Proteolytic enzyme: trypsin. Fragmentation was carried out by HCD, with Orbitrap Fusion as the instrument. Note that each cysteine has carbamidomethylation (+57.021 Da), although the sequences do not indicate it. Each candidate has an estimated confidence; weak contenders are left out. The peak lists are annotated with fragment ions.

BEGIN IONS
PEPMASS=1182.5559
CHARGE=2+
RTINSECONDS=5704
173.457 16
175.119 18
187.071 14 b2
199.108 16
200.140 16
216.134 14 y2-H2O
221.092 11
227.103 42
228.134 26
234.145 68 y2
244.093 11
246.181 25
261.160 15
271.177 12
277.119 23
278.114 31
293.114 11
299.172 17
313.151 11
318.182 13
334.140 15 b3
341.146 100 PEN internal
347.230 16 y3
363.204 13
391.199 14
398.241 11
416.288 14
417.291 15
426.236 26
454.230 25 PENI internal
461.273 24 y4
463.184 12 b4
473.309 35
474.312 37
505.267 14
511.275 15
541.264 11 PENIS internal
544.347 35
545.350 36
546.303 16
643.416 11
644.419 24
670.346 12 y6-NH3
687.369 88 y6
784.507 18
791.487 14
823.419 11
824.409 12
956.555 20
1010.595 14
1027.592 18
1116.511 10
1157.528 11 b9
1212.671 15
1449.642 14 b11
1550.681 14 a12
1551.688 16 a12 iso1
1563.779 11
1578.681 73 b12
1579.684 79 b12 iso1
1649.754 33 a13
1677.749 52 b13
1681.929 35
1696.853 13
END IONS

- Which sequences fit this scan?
  GEFEYEFVRYEEVPENISK - 0.99